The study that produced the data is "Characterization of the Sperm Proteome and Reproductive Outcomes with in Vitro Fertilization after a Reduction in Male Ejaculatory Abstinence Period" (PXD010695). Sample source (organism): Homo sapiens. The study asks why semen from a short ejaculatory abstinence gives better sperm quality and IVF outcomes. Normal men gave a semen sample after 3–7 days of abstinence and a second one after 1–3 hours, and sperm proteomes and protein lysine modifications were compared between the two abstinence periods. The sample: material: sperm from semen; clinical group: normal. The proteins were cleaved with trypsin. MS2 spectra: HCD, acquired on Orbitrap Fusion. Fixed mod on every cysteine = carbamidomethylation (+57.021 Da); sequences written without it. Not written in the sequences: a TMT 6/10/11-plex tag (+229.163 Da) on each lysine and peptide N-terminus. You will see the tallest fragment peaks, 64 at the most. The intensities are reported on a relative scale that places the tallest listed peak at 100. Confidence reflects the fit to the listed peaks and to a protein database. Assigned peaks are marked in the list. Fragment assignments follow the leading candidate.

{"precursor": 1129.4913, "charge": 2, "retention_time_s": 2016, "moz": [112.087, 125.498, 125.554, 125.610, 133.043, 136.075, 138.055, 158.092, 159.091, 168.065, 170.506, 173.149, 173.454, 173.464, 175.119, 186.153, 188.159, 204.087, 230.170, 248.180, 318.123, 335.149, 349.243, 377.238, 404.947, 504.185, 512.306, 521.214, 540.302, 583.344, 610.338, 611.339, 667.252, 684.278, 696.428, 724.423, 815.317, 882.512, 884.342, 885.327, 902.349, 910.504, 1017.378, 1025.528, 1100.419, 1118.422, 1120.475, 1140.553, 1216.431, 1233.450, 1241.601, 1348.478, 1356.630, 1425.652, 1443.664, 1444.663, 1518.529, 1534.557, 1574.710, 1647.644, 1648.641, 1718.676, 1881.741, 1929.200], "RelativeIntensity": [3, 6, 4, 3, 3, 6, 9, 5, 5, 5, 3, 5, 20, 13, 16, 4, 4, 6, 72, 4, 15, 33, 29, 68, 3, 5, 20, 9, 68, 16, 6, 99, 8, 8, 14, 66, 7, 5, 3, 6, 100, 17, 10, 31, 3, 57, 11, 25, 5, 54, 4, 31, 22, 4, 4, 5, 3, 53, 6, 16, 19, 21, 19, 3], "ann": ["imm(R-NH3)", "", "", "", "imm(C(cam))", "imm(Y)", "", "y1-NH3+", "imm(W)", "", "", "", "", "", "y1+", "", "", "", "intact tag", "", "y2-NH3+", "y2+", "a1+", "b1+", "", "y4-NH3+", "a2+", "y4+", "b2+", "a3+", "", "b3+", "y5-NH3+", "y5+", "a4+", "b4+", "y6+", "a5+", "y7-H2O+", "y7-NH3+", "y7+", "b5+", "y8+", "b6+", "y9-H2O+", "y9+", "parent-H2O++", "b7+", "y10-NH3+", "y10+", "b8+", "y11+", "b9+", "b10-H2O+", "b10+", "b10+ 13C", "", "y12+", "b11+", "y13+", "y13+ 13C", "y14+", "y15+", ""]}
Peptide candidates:
1. FYAIWDDTDSMYGECR	0.99
Modifications: only the fixed ones; Molecular formula: C97[13C]4H141N22[15N]O32S2; Matched intensity: 92%; Protein: EF-hand domain-containing protein 1 (EFHC1, Q5JVL4)